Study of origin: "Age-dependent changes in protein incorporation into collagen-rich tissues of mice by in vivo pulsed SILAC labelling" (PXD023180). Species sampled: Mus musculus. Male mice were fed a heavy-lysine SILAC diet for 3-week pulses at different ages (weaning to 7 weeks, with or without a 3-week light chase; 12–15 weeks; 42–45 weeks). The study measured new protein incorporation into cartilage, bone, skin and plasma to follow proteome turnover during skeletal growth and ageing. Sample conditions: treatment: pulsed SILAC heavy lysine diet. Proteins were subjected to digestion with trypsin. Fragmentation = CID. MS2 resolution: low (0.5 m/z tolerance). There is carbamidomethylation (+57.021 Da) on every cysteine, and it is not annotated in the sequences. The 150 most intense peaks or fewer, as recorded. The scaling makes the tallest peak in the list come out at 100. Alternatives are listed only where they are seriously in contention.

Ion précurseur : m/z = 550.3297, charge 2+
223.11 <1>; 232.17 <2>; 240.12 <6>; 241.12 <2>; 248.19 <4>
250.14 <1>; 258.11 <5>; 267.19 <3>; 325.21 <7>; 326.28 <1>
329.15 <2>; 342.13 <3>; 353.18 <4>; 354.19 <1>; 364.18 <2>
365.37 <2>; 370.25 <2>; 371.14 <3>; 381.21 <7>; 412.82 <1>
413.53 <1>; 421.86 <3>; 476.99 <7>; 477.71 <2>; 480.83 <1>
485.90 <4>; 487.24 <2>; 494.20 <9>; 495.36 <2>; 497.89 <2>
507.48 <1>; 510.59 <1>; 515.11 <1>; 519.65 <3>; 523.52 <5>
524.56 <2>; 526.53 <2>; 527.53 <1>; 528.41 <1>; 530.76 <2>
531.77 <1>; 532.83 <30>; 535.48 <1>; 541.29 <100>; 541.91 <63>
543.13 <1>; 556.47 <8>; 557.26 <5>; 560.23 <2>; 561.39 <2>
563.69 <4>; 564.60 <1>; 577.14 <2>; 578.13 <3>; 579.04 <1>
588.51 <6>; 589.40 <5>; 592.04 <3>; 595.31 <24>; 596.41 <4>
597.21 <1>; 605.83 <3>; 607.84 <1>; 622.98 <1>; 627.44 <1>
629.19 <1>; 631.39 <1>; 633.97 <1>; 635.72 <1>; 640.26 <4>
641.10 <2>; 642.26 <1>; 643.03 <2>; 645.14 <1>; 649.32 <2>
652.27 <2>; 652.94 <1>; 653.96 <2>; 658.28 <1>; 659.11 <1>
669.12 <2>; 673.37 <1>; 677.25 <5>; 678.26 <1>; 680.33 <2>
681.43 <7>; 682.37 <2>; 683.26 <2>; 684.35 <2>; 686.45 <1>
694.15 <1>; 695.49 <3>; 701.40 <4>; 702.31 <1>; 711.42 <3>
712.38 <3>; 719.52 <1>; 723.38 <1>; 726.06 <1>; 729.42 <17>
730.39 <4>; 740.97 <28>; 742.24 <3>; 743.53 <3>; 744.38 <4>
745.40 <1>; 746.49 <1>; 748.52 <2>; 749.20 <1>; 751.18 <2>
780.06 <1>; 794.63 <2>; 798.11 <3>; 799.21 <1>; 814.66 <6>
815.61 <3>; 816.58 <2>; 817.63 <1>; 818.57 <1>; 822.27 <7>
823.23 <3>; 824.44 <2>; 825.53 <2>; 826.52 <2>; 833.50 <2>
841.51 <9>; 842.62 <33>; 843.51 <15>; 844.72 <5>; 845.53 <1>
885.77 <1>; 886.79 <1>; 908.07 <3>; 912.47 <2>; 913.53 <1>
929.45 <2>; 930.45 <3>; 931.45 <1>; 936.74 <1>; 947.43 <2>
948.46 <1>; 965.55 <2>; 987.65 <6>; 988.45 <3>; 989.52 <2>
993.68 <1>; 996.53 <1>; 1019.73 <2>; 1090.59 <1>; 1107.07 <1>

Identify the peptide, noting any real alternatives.
EQIK(+6)TLNNK(+6) (confidence 99%)

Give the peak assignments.
240.12 = b(2)-H2O, 258.11 = b(2), 267.19 = y(2), 353.18 = b(3)-H2O, 371.14 = b(3), 381.21 = y(3), 487.24 = b(4)-H2O, 494.20 = y(4), 495.36 = y(4)+i, 541.29 = p-H2O(2+), 595.31 = y(5), 596.41 = y(5)+i, 701.40 = b(6)-H2O, 702.31 = b(6)-H2O+i, 711.42 = y(6)-H2O, 712.38 = y(6)-NH3, 729.42 = y(6), 730.39 = y(6)+i, 825.53 = y(7)-NH3, 842.62 = y(7), 843.51 = y(7)+i, 929.45 = b(8)-H2O, 930.45 = b(8)-NH3, 931.45 = b(8)-NH3+i, 947.43 = b(8), 948.46 = b(8)+i

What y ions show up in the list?
y2, y3, y4, y5, y6 and y7.

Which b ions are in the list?
b2, b3 and b8.

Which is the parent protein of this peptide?
Keratin, type II cytoskeletal 75 (Krt75, Q8BGZ7), residues 152 to 160; the same sequence is also encoded elsewhere (other genes: 16).